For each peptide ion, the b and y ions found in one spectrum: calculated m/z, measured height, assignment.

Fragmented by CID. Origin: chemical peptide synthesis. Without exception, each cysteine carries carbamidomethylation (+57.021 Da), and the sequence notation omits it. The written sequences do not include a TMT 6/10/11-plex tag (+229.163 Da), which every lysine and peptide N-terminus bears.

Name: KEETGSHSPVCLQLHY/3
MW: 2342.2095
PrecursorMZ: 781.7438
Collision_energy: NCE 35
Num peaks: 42
294.22 1 b1++
319.14 14 y2
337.19 1 y5++
358.74 4 b2++
417.20 4 y6++
423.26 4 b3++
432.22 5 y3
466.74 2 y7++
502.29 6 b5++
515.26 5 y8++
545.81 12 b6++
558.78 9 y9++
560.28 4 y4
587.43 5 b1
614.34 25 b7++
627.31 8 y10++
657.86 27 b8++
670.82 5 y11++
673.37 10 y5
699.34 5 y12++
706.38 16 b9++
716.47 26 b2
749.86 84 y13++
755.92 29 b10++
814.38 3 y14++
833.40 4 y6
835.93 7 b11++
845.51 8 b3
878.90 9 y15++
892.47 21 b12++
932.47 2 y7
946.56 4 b4
956.50 83 b13++
1003.58 8 b5
1013.05 100 b14++
1029.52 23 y8
1081.58 4 b15++
1090.61 8 b6
1116.55 10 y9
1227.67 4 b7
1253.61 2 y10
1314.71 7 b8

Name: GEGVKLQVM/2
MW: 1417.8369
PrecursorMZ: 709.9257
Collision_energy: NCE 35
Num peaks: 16
287.19 3 b1
416.23 12 b2
465.29 16 b5++
473.26 4 b3
473.80 1 y6++
521.84 22 b6++
572.32 26 b4
585.87 100 b7++
635.40 73 b8++
847.53 8 y5
929.58 3 b5
946.60 2 y6
1003.62 15 y7
1042.67 4 b6
1132.66 2 y8
1170.72 2 b7

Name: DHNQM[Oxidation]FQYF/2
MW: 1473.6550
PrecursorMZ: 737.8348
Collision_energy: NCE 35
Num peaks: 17
329.15 6 y2
345.20 3 b1
362.68 4 b4++
436.20 13 b5++
457.21 2 y3
482.26 4 b2
509.73 14 b6++
565.74 7 y8++
573.76 100 b7++
596.30 5 b3
604.28 3 y4
655.30 60 b8++
724.36 6 b4
871.39 9 b5
879.37 1 y6
1018.46 12 b6
1146.52 5 b7

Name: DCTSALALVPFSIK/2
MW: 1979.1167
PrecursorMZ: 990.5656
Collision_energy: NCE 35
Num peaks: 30
345.20 4 b1
376.28 20 y1
489.36 5 y2
505.23 3 b2
576.39 9 y3
606.28 5 b3
608.90 1 y9++
687.93 3 y11++
693.31 6 b4
723.46 3 y4
738.46 1 y12++
764.34 14 b5
818.47 3 y13++
820.51 100 y5
877.43 28 b6
919.58 26 y6
948.47 40 b7
1032.67 13 y7
1061.55 42 b8
1103.70 15 y8
1160.62 65 b9
1216.79 8 y9
1257.67 2 b10
1287.82 3 y10
1374.86 4 y11
1404.74 2 b11
1475.90 2 y12
1491.77 3 b12
1604.86 8 b13
1635.93 4 y13

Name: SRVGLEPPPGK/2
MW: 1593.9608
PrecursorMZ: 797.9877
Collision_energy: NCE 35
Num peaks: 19
376.28 6 y1
433.30 2 y2
473.30 3 b2
484.79 2 b7++
512.31 1 y8++
530.35 24 y3
533.32 2 b8++
572.37 1 b3
627.40 23 y4
629.39 2 b4
724.46 100 y5
742.48 12 b5
853.50 4 y6
871.52 96 b6
968.57 4 b7
1023.60 2 y8
1065.63 2 b8
1122.67 3 y9
1219.70 3 b10

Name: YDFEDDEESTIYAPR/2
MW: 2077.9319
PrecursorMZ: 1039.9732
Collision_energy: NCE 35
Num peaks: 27
343.21 3 y3
393.23 10 b1
506.27 9 y4
508.26 67 b2
619.36 8 y5
655.33 11 b3
712.81 4 y12++
720.40 6 y6
784.37 25 b4
807.44 41 y7
899.40 98 b5
936.48 28 y8
1014.43 93 b6
1065.52 86 y9
1143.47 28 b7
1180.55 100 y10
1272.51 32 b8
1295.57 31 y11
1359.54 6 b9
1424.62 18 y12
1460.59 8 b10
1571.69 77 y13
1573.67 12 b11
1686.71 23 y14
1736.74 13 b12
1807.77 14 b13
1904.83 5 b14

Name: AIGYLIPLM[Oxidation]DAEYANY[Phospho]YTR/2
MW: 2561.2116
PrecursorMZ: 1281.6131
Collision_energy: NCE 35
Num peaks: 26
414.29 6 b2
471.31 9 b3
634.38 31 b4
682.26 2 y4
746.78 5 y11++
747.46 60 b5
796.30 4 y5
860.54 100 b6
867.34 7 y6
957.60 1 b7
1030.40 14 y7
1070.68 6 b8
1159.45 2 y8
1217.72 4 b9
1230.48 41 y9
1332.74 16 b10
1345.51 7 y10
1403.78 2 b11
1492.55 4 y11
1532.82 5 b12
1605.63 9 y12
1695.89 2 b13
1702.68 70 y13
1766.92 3 b14
1815.77 7 y14
1928.85 3 y15

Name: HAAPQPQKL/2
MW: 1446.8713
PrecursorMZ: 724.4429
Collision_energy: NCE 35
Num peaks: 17
367.23 26 b1
367.71 2 b5++
438.27 42 b2
470.29 3 y6++
489.36 6 y2
505.81 6 y7++
509.30 78 b3
606.36 4 b4
617.42 2 y3
658.90 29 b8++
714.47 50 y4
734.41 18 b5
842.53 2 y5
939.58 100 y6
959.53 2 b7
1010.62 48 y7
1081.66 28 y8

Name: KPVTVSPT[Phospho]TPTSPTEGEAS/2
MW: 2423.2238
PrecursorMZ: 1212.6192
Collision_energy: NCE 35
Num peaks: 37
492.19 1 y5
587.43 41 b1
593.24 7 y6
684.48 3 b2
690.29 14 y7
725.41 7 b9++
773.94 3 b10++
777.33 7 y8
783.55 20 b3
824.46 10 b11++
867.98 15 b12++
878.37 15 y9
884.60 18 b4
916.50 5 b13++
967.03 9 b14++
975.43 35 y10
983.67 82 b5
1031.55 39 b15++
1060.06 13 b16++
1070.70 100 b6
1076.47 16 y11
1124.58 36 b17++
1160.10 36 b18++
1167.75 7 b7
1257.49 12 y12
1348.76 30 b8
1354.54 22 y13
1441.57 18 y14
1449.81 100 b9
1540.64 3 y15
1546.86 1 b10
1641.69 2 y16
1647.91 18 b11
1734.94 39 b12
1740.76 5 y17
1837.81 9 y18
1933.04 1 b14

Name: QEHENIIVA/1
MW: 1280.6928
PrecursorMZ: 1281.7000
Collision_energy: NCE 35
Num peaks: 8
487.27 5 b2
624.33 7 b3
753.37 15 b4
795.44 2 y7
867.42 31 b5
980.50 71 b6
1093.58 92 b7
1192.65 100 b8

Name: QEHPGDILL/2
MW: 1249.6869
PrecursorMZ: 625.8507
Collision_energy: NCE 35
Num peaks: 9
358.23 5 b1
382.72 6 y7++
389.71 1 b5++
447.24 36 y8++
487.27 12 b2
503.76 68 b7++
560.30 100 b8++
893.43 2 b6
1006.52 1 b7

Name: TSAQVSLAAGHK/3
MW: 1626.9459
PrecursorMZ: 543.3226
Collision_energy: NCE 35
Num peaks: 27
257.17 47 y2++
285.68 25 y3++
321.20 26 y4++
331.22 4 b1
356.72 25 y5++
376.28 73 y1
413.26 11 y6++
418.25 1 b2
456.78 12 y7++
489.29 9 b3
506.31 7 y8++
513.33 60 y2
570.36 100 y3
605.86 1 y10++
617.35 39 b4
626.85 16 b11++
641.39 80 y4
649.37 2 y11++
712.43 42 y5
716.41 23 b5
803.45 32 b6
825.51 6 y6
912.55 6 y7
916.53 9 b7
987.57 13 b8
1058.60 12 b9
1115.63 16 b10